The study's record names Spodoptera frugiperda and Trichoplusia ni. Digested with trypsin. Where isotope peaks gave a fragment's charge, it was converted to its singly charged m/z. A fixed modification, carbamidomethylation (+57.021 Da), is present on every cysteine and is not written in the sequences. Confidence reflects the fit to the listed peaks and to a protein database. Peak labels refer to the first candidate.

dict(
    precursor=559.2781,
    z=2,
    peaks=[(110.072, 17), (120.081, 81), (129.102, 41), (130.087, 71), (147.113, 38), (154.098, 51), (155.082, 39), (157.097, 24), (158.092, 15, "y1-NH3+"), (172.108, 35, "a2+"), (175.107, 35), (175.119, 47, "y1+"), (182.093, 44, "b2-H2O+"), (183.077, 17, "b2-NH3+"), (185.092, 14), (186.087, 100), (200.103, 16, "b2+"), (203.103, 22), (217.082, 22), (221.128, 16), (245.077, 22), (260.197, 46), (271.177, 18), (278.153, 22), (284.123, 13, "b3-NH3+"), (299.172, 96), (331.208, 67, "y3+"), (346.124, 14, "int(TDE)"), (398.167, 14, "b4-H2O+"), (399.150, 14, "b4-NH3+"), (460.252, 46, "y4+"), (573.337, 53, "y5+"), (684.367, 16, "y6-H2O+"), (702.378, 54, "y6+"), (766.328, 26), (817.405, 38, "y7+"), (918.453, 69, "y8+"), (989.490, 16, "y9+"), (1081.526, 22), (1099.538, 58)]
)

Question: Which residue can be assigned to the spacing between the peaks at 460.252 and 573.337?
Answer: Delta = 113.085; match: leucine or isoleucine (L/I) (residue mass 113.084).

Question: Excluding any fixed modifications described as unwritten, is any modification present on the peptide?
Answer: No, there is none to report.

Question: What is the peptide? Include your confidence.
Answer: QATDELEGVR
Match confidence: very strong, 99%